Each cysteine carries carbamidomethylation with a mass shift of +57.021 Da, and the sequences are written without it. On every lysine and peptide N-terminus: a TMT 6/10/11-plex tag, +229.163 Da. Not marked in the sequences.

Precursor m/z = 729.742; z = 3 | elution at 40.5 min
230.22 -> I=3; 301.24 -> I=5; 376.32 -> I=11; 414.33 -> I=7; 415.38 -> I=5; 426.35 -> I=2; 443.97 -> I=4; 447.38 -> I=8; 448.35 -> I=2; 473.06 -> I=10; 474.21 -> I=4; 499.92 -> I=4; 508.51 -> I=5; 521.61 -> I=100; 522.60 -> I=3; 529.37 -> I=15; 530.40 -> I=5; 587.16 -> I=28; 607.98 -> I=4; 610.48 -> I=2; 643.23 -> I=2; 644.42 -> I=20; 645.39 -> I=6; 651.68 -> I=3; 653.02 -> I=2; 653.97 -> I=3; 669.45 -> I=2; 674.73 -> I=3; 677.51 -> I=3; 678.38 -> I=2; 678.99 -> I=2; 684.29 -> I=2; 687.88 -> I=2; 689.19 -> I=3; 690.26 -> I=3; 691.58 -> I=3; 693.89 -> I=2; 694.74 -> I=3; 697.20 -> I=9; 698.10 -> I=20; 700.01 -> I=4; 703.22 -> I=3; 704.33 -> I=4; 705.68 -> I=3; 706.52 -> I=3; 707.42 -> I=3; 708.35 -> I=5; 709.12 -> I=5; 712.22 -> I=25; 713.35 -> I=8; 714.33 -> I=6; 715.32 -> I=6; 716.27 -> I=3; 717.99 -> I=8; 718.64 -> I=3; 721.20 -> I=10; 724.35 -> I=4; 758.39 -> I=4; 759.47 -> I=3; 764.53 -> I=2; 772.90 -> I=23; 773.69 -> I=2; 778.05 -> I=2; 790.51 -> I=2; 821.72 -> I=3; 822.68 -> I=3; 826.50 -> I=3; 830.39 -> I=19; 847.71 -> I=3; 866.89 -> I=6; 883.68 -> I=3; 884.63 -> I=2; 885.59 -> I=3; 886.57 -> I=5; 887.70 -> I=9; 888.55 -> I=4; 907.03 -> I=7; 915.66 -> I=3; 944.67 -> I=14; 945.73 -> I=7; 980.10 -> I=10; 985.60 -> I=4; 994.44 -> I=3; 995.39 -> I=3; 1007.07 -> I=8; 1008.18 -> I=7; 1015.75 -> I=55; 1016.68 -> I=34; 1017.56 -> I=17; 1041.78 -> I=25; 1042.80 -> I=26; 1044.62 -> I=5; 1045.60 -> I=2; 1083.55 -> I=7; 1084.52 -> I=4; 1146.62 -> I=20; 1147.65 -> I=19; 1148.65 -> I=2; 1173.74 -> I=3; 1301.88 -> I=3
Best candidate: AIDDNQEMPPNKK, probability 99%
Modified residues: only the fixed ones
Molecular formula: C86[13C]12H162N21[15N]3O29S
Intensity explained: 52%
Bonds covered: 11 of 12
Measured neutral mass: 2186.204 Da
Stretches of unproven order: N11-K12
Ions assigned:
ion	m/z
b1	301.24
y1	376.32
b2	414.33
y4++	473.06
y5++	521.61
b3	529.37
b3 iso1	530.40
y6++	587.16
b4	644.42
b4 iso1	645.39
b5	758.39
y9++	772.90
y10++	830.39
y3	847.71
b6	886.57
y11++	887.70
y4	944.67
y4 iso1	945.73
b7	1015.75
b7 iso1	1016.68
y5	1041.78
b8	1146.62
y7	1301.88

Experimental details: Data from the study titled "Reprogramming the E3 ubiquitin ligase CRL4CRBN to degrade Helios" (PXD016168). The sample was obtained from Homo sapiens. Proteolysis: trypsin. Recorded with CID fragmentation (instrument: Orbitrap Fusion Lumos). Fragments were measured at unit resolution, so match them within 0.5 m/z.